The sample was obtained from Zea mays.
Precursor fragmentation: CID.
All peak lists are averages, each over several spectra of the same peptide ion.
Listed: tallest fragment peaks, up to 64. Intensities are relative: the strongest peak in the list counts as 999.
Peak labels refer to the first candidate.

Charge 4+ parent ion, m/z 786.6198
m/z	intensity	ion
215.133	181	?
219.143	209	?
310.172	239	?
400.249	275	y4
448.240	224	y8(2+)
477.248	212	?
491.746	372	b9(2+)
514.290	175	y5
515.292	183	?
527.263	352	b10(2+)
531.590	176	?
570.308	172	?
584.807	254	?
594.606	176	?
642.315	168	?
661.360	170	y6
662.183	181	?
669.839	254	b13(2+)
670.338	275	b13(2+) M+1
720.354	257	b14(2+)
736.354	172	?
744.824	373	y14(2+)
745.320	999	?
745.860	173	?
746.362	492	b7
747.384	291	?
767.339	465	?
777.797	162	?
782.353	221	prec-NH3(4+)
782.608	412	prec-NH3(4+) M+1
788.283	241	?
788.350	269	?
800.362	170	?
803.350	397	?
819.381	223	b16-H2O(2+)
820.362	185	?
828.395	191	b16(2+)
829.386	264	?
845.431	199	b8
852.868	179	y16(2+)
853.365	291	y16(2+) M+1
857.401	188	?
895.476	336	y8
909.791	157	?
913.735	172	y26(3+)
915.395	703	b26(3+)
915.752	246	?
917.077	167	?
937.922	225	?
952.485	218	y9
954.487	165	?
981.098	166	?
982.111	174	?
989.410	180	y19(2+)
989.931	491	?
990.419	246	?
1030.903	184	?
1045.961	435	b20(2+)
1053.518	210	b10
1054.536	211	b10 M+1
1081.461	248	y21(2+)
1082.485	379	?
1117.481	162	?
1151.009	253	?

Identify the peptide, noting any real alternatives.
PGLHGFHVHALGDTTN(+0.98)GC(+57.02)MSTGPHFNPVGK
Conf.: confident

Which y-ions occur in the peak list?
y4, y5, y6, y8, y9, y14, y16, y19, y21 and y26.

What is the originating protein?
Superoxide dismutase [Cu-Zn] 2 (SODCC.1, P11428), residues 38 to 67.

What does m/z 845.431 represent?
m/z 845.431 is labelled b8, which refers to the first 8 residues (PGLHGFHV), charge 1+.

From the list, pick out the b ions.
b7, b8, b9, b10, b13, b14, b16, b20 and b26.